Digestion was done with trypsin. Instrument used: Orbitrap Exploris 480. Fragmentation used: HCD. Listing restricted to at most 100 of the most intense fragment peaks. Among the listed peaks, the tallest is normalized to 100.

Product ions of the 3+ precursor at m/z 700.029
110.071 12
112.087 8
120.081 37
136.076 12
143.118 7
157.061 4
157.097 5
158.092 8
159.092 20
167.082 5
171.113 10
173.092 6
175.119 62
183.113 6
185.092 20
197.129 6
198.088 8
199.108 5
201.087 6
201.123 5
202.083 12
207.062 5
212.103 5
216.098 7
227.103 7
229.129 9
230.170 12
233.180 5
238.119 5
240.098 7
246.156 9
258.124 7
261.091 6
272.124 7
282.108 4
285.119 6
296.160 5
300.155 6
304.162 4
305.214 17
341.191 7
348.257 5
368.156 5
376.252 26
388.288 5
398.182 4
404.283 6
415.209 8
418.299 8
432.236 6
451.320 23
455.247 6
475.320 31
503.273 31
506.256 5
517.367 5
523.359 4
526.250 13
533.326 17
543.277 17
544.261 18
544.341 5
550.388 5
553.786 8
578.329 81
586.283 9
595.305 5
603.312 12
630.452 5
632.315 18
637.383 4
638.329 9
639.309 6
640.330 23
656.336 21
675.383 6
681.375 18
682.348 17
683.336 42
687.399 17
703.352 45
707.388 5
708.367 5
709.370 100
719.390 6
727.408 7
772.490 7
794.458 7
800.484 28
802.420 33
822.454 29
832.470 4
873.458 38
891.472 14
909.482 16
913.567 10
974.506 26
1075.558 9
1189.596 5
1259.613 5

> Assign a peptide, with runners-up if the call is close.
[+304.2071]-AVCMLSNTTAVAEAWAR (99%)

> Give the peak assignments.
175.12 -> y(1); 246.16 -> y(2); 432.24 -> y(3); 503.27 -> y(4); 632.32 -> y(5); 703.35 -> y(6); 802.42 -> y(7); 873.46 -> y(8); 974.51 -> y(9); 1075.56 -> y(10); 1189.60 -> y(11); 595.31 -> y(11)^2; 376.25 -> b(1); 475.32 -> b(2); 578.33 -> b(3); 709.37 -> b(4); 822.45 -> b(5); 909.48 -> b(6); 158.09 -> y(1)-17; 229.13 -> y(2)-17; 415.21 -> y(3)-17; 1259.61 -> y(12)-17; 891.47 -> b(6)-18; 348.26 -> a(1); 681.38 -> a(4); 794.46 -> a(5); 143.12 -> AV-28 internal; 171.11 -> AV internal; 173.09 -> TA internal; 183.11 -> LS-18 internal; 198.09 -> NT-18 internal; 201.09 -> AE internal; 201.12 -> LS internal; 202.08 -> SN internal; 216.10 -> NT internal; 258.12 -> AW internal; 272.12 -> AEA internal; 300.16 -> VAE internal; 112.09 -> imm R-17; 159.09 -> imm W; 305.21 -> tag ion

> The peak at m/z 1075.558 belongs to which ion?
m/z 1075.558 is due to y(10), that is, the last 10 residues (TTAVAEAWAR), charge 1+.

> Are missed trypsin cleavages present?
No.